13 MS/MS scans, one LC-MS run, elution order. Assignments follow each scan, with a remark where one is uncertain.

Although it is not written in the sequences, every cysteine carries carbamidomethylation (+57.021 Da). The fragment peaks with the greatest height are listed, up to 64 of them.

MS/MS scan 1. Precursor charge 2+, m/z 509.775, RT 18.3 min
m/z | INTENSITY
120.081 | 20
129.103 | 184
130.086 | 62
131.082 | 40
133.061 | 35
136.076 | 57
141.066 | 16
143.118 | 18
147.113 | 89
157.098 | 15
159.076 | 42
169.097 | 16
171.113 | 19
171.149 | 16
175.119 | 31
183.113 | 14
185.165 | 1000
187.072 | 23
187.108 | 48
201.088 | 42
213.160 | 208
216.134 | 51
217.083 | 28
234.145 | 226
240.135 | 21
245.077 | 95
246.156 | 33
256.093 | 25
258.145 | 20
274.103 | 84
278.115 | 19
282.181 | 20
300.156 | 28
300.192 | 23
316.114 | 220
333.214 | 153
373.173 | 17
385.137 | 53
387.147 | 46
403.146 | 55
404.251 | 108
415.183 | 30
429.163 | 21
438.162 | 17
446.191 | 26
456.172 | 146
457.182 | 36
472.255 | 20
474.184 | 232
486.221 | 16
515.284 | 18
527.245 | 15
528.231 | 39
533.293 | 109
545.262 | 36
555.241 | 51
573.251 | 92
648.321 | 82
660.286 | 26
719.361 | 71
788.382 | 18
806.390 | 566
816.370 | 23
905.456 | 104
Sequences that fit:
  IVSADEAVSK | 99%
Calculated mass: 1017.5342 Da
Peaks accounted for:
129.103  y1-H2O
130.086  y1-NH3
131.082  int SA-CO
141.066  int SA-H2O
143.118  int AV-CO
147.113  y1
159.076  int SA
169.097  int VS-H2O
171.113  int AV
185.165  a2
187.072  int AD
187.108  int VS
201.088  int EA
213.160  b2
216.134  y2-H2O
217.083  int DE-CO
234.145  y2
245.077  int DE
256.093  int SAD-H2O
258.145  y5-H2O++
274.103  int SAD
282.181  b3-H2O
300.156  int EAV
300.192  b3
316.114  int ADE
333.214  y3
373.173  int VSAD
403.146  int SADE
404.251  y4
415.183  int DEAV
515.284  y5-H2O
533.293  y5
648.321  y6
719.361  y7
788.382  y8-H2O
806.390  y8
905.456  y9

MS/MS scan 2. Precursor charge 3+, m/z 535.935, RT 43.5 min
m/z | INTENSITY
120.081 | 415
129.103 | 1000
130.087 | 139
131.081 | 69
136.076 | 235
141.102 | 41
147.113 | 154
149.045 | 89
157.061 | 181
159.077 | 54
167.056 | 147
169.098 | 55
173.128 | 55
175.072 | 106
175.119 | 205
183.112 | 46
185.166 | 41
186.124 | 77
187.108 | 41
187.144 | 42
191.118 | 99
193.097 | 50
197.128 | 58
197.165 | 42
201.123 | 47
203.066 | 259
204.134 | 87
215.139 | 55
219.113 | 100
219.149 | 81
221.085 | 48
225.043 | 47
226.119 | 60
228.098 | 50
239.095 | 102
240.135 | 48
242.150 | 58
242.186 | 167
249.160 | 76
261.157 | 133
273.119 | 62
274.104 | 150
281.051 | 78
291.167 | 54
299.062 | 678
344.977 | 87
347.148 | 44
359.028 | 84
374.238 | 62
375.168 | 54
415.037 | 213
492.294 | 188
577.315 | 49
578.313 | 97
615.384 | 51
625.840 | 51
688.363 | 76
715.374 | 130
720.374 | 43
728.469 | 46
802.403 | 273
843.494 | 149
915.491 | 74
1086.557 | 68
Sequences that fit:
  SDAFVSANVHSSISGK | 99%
Calculated mass: 1604.7794 Da
Peaks accounted for:
120.081  Imm-F
129.103  y1-H2O
130.087  y1-NH3
147.113  y1
175.072  a2
186.124  y2-H2O
187.108  y2-NH3
203.066  b2
204.134  y2
273.119  int SAN
274.104  b3
291.167  y3
578.313  y6
715.374  y7
1086.557  y11

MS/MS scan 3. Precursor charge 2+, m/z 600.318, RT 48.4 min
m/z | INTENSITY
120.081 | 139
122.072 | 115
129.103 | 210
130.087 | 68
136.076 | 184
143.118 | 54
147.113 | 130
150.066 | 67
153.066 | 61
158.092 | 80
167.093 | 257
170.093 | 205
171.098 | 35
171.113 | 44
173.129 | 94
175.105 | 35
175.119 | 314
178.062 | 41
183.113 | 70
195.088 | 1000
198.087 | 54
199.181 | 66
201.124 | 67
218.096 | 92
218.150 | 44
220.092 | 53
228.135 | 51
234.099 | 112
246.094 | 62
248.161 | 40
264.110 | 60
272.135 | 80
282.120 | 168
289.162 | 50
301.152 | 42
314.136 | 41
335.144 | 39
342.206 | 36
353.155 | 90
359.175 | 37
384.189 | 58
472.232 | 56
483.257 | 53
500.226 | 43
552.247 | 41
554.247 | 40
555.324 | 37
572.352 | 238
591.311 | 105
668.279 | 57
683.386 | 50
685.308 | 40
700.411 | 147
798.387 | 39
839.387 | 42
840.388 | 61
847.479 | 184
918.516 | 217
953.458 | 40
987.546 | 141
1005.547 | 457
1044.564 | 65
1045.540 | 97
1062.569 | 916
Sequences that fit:
  HGSAFQGLLNR | 99%
Calculated mass: 1198.6207 Da
Peaks accounted for:
120.081  Imm-F
143.118  int GL-CO
158.092  y1-NH3
167.093  a2
171.113  int GL
175.119  y1
195.088  b2
228.135  int LN
264.110  b3-H2O
272.135  y2-NH3
282.120  b3
289.162  y2
335.144  b4-H2O
353.155  b4
472.232  a5
500.226  b5
555.324  y5-NH3
572.352  y5
591.311  p-H2O++
668.279  b7-NH3
683.386  y6-NH3
685.308  b7
700.411  y6
798.387  b8
847.479  y7
918.516  y8
987.546  y9-H2O
1005.547  y9
1044.564  y10-H2O
1045.540  y10-NH3
1062.569  y10

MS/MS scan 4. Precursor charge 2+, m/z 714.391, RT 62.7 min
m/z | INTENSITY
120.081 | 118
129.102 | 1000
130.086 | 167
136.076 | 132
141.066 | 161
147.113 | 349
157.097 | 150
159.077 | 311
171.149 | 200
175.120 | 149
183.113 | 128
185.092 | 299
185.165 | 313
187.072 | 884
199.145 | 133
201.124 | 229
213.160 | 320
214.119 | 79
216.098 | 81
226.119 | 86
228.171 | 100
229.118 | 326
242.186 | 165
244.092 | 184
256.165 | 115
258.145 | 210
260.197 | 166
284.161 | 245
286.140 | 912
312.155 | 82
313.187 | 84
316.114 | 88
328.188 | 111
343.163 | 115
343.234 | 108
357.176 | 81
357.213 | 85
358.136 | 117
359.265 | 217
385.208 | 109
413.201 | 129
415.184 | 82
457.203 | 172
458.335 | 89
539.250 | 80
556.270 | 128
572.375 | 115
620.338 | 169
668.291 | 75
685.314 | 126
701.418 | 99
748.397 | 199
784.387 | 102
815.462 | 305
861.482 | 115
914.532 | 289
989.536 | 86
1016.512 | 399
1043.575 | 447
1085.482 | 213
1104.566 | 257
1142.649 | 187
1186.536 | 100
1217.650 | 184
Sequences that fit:
  GEVVEVNENVVIK | 99%
Calculated mass: 1426.7668 Da
Peaks accounted for:
129.102  y1-H2O
130.086  y1-NH3
147.113  y1
159.077  a2
187.072  b2
242.186  y2-H2O
258.145  a3
260.197  y2
286.140  b3
313.187  int NVV
328.188  int EVV
343.163  int EVN
357.213  a4
358.136  int NEN
359.265  y3
385.208  b4
457.203  int VNEN
458.335  y4
572.375  y5
701.418  y6
815.462  y7
914.532  y8
1043.575  y9
1142.649  y10

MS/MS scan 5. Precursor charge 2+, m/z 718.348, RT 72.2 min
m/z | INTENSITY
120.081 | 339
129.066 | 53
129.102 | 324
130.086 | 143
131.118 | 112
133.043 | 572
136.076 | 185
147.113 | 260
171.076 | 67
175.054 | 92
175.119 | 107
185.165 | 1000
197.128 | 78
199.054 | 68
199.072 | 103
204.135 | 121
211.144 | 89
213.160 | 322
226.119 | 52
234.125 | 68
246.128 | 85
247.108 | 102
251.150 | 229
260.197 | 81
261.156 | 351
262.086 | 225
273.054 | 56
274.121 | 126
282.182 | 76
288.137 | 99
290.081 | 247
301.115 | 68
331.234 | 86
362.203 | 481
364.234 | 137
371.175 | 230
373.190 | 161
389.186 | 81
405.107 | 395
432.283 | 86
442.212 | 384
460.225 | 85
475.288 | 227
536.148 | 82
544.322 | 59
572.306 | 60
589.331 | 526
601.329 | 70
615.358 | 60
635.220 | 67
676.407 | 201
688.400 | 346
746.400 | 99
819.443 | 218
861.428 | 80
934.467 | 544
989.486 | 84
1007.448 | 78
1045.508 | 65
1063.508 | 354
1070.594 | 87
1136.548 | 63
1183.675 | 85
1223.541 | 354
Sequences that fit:
  VLCEDMVNLTGGK | 99%
Calculated mass: 1434.6847 Da
Peaks accounted for:
129.102  y1-H2O
130.086  y1-NH3
133.043  Imm-C(cam)
147.113  y1
185.165  a2
204.135  y2
213.160  b2
246.128  int LC-CO
261.156  y3
262.086  int CE-CO
274.121  int LC
290.081  int CE
362.203  y4
373.190  b3
405.107  int CED
475.288  y5
536.148  int CEDM
572.306  y6-NH3
589.331  y6
688.400  y7
819.443  y8
934.467  y9
1045.508  y10-H2O
1063.508  y10
1223.541  y11

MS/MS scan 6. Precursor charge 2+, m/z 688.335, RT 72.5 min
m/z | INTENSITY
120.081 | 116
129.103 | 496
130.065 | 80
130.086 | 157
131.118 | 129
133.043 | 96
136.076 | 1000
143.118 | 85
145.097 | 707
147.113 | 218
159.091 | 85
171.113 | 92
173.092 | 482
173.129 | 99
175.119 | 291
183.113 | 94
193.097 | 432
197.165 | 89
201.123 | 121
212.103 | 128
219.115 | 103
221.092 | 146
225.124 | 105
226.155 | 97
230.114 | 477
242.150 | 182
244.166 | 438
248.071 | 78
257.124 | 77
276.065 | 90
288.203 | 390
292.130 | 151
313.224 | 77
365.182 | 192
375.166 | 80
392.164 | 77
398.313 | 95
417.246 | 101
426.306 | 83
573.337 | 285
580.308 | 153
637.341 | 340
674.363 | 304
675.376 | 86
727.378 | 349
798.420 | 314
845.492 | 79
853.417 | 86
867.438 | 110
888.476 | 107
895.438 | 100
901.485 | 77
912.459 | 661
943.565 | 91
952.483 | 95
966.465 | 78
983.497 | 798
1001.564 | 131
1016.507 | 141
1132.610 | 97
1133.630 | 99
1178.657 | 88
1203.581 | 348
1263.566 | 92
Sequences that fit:
  TAGYANAFYEIR | 99%
Calculated mass: 1374.6568 Da
Peaks accounted for:
120.081  Imm-F
136.076  Imm-Y
145.097  a2
173.092  b2
175.119  y1
193.097  int GY-CO
212.103  b3-H2O
219.115  int AF
221.092  int GY
230.114  b3
257.124  int ANA
288.203  y2
292.130  int AGY
375.166  b4-H2O
417.246  y3
580.308  y4
727.378  y5
798.420  y6
895.438  y7-NH3
912.459  y7
966.465  y8-NH3
983.497  y8
1203.581  y10

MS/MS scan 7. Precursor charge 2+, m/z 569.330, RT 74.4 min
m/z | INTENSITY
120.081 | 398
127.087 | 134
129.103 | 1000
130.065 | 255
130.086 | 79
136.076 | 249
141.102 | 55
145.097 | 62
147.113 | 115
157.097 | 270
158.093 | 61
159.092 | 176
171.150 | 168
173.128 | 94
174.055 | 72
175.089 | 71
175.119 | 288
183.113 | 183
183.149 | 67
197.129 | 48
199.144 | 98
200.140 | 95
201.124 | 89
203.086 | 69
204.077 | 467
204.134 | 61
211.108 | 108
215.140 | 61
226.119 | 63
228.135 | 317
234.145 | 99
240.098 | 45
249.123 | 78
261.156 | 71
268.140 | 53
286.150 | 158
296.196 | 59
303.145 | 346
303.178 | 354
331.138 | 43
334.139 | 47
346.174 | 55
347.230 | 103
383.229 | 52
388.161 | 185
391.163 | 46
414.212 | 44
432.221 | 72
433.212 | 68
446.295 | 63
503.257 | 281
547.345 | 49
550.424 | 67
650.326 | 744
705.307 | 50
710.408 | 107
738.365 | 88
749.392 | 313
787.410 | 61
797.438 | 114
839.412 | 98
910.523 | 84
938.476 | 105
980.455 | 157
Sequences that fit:
  LNLSYTVLSK | 99%
Calculated mass: 1136.6441 Da
Peaks accounted for:
129.103  y1-H2O
130.086  y1-NH3
136.076  Imm-Y
147.113  y1
200.140  a2
211.108  b2-NH3
228.135  b2
234.145  y2
347.230  y3
446.295  y4
547.345  y5
710.408  y6
797.438  y7
910.523  y8

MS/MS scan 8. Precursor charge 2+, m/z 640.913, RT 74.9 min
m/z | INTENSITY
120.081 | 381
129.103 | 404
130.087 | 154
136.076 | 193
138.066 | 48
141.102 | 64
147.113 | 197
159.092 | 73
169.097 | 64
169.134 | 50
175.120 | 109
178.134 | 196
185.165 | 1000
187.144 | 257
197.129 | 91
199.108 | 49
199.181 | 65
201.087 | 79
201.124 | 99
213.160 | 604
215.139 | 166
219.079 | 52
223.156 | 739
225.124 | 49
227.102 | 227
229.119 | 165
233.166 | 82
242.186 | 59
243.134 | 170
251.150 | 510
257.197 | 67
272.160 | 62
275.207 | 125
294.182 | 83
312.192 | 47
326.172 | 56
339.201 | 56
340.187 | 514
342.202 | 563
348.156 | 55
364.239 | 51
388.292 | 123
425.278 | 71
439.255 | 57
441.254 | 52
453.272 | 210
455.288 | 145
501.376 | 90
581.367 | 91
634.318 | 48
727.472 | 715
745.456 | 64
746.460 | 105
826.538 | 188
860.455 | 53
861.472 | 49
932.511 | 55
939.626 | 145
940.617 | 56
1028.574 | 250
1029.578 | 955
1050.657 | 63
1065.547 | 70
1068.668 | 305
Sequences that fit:
  LVELVPEIIKK | 99%
Calculated mass: 1279.8115 Da
Peaks accounted for:
129.103  y1-H2O
130.087  y1-NH3
147.113  y1
185.165  a2
213.160  b2
257.197  y2-H2O
275.207  y2
326.172  int VPE
340.187  int PEI
342.202  b3
364.239  y6++
388.292  y3
439.255  int ELVP
453.272  int PEII
455.288  b4
501.376  y4
581.367  int PEIIK
727.472  y6
826.538  y7
939.626  y8
1050.657  y9-H2O
1068.668  y9

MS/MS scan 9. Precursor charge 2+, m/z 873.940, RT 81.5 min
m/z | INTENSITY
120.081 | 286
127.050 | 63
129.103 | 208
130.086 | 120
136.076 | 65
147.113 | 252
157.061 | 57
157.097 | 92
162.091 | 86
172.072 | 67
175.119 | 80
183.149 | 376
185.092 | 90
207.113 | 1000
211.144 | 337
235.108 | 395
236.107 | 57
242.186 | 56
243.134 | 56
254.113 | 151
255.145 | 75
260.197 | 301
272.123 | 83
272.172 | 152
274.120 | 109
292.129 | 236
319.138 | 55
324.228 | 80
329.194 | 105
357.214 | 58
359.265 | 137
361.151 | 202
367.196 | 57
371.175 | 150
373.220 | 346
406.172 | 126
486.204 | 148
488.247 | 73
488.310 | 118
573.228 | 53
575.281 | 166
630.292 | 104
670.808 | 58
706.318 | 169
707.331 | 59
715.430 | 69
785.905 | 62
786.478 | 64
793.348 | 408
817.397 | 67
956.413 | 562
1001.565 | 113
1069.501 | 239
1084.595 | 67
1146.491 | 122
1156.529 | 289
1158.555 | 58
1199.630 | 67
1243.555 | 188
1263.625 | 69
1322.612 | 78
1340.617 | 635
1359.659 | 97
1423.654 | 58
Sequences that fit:
  LPLCDM(+15.99)SQANLEVLK | 99%
Calculated mass: 1745.8692 Da
Peaks accounted for:
129.103  y1-H2O
130.086  y1-NH3
147.113  y1
183.149  a2
211.144  b2
242.186  y2-H2O
260.197  y2
324.228  b3
359.265  y3
371.175  int PLC
486.204  int PLCD
488.310  y4
715.430  y6
786.478  y7
817.397  y14++
1001.565  y9
1084.595  y10-CH4SO
1146.491  b10
1199.630  y11-CH4SO
1263.625  y11
1359.659  y12-CH4SO
1423.654  y12
Probably mixed in: SFGNPSSLYSMSDTPR/2 at m/z 873.39, with y1 175.119, b2 235.108, y2 272.172, b3 292.129, y3 373.220, b4 406.172, y4 488.247, y5 575.281, y6 706.318, y7 793.348, y8 956.413, y9 1069.501, y10 1156.529, y11 1243.555, y12 1340.617

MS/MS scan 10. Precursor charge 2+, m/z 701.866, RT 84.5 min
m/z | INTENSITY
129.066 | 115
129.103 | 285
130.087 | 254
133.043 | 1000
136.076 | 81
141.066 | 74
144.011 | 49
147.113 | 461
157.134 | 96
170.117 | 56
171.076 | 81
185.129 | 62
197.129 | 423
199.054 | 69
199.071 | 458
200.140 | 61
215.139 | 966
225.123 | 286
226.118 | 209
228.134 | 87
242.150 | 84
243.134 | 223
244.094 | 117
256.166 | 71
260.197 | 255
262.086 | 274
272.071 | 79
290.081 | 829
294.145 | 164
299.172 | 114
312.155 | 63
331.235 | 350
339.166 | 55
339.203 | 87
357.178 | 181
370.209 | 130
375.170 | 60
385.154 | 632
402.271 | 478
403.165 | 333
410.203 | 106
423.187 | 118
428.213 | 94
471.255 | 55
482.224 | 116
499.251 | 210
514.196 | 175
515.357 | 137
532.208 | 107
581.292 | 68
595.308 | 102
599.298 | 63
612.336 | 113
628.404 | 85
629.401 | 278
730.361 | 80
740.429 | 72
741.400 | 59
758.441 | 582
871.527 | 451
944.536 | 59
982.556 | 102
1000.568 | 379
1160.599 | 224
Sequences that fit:
  ELCEIENIAAIK | 99%
Calculated mass: 1401.7174 Da
Peaks accounted for:
129.103  y1-H2O
130.087  y1-NH3
133.043  Imm-C(cam)
147.113  y1
157.134  int IA-CO
185.129  int IA
200.140  int NI-CO
215.139  a2
225.123  b2-H2O
228.134  int NI
243.134  b2
244.094  int EN
256.166  int IAA
260.197  y2
262.086  int CE-CO
272.071  int CE-H2O
290.081  int CE
299.172  int NIA
331.235  y3
339.166  int IEN-H2O
357.178  int IEN
370.209  int NIAA
375.170  a3
385.154  b3-H2O
402.271  y4
403.165  b3
428.213  int ENIA
514.196  b4-H2O
515.357  y5
532.208  b4
629.401  y6
740.429  y7-H2O
758.441  y7
871.527  y8
982.556  y9-H2O
1000.568  y9
1160.599  y10

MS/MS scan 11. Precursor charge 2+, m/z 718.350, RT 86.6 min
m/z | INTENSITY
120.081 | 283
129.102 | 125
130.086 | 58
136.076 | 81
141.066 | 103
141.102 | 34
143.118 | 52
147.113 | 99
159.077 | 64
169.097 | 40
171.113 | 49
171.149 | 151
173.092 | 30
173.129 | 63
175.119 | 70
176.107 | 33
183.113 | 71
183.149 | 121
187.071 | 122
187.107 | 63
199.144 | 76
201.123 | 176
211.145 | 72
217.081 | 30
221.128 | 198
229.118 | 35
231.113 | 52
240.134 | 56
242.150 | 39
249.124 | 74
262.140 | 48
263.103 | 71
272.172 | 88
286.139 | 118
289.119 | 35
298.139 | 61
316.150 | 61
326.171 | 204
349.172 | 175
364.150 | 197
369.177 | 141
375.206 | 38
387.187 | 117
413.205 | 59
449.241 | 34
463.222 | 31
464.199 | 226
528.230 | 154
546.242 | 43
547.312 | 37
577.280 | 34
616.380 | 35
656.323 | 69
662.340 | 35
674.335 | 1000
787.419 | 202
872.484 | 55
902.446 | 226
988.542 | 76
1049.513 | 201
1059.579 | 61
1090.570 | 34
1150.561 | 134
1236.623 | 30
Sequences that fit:
  ADVTFDLPIDSDK | 99%
Calculated mass: 1434.6878 Da
Peaks accounted for:
120.081  Imm-F
129.102  y1-H2O
130.086  y1-NH3
147.113  y1
159.077  a2
173.129  int VT-CO
183.113  int VT-H2O
183.149  int LP-CO
187.071  b2
201.123  int VT
211.145  int LP
221.128  int TF-CO
229.118  int DL
231.113  int TF-H2O
249.124  int TF
262.140  y2
263.103  int FD
286.139  b3
298.139  int DVT-H2O
316.150  int DVT
326.171  int DLP
349.172  y3
364.150  int TFD
369.177  b4-H2O
387.187  b4
413.205  int PIDS
464.199  y4
528.230  int PIDSD
577.280  y5
656.323  y6-H2O
674.335  y6
787.419  y7
902.446  y8
1049.513  y9
1150.561  y10

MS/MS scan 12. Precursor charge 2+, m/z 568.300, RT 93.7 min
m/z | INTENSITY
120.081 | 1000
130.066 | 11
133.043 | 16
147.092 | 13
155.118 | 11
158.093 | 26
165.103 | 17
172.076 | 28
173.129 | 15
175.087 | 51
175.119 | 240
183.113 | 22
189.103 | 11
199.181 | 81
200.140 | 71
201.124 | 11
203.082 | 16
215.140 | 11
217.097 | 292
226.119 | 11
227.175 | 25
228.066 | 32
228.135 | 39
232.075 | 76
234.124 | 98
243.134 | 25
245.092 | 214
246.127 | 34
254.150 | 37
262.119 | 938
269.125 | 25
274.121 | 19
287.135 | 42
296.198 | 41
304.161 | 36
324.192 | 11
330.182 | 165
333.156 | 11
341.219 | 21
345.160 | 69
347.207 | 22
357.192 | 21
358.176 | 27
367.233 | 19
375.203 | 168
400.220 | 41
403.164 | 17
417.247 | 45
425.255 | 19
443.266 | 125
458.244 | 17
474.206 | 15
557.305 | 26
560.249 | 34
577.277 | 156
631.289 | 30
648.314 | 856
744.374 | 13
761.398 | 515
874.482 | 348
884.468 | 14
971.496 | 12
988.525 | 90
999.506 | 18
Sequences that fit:
  FNILCIAER | 75%
Peaks accounted for:
120.081  Imm-F
133.043  Imm-C(cam)
158.093  y1-NH3
175.119  y1
199.181  int IL-CO
200.140  int NI-CO
227.175  int IL
228.135  int NI
234.124  a2
245.092  b2-NH3
246.127  int LC-CO
262.119  b2
274.121  int LC
287.135  y2-NH3
304.161  y2
341.219  int NIL
345.160  int CIA
347.207  a3
357.192  b3-H2O
358.176  b3-NH3
375.203  b3
458.244  int LCIA
631.289  b5-NH3
648.314  b5
744.374  b6-NH3
761.398  b6
874.482  y7
971.496  y8-NH3
988.525  y8

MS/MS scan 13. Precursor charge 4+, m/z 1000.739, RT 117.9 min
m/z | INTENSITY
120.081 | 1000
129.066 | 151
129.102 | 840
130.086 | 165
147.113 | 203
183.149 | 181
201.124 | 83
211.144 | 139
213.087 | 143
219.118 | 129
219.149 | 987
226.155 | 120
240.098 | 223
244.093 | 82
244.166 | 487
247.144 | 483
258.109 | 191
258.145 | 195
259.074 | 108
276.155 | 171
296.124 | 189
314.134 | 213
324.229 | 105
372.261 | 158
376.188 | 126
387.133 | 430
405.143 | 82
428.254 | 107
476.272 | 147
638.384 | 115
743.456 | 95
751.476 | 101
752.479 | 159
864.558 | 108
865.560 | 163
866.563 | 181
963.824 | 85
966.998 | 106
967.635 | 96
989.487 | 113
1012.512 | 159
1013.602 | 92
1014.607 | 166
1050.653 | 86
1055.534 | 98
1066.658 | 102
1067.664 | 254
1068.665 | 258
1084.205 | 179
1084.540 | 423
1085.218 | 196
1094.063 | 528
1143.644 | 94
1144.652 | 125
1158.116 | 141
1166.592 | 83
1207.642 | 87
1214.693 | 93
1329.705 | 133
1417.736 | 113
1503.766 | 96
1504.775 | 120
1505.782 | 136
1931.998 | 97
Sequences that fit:
  FVEQM(+15.99)VSEFTENEVKPIAAEIDETERFPLETVEK | 90%
Calculated mass: 3998.9347 Da
Peaks accounted for:
120.081  Imm-F
129.102  y1-H2O
130.086  y1-NH3
147.113  y1
219.149  a2
247.144  b2
258.145  y2-H2O
276.155  y2
376.188  b3
387.133  int EQM(+15.99)-H2O
405.143  int EQM(+15.99)
476.272  y4
1084.205  y28+++
1084.540  y28+++ 13C
1094.063  y19++
1158.116  y20++
1207.642  y21++

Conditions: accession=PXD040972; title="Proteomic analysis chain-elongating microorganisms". Sample details: organism: Clostridium kluyveri-dominated enrichment culture; material: cell pellet; medium: mineral medium. Proteins were cut into peptides with trypsin. Instrument used: Q Exactive. Fragmentation used: HCD.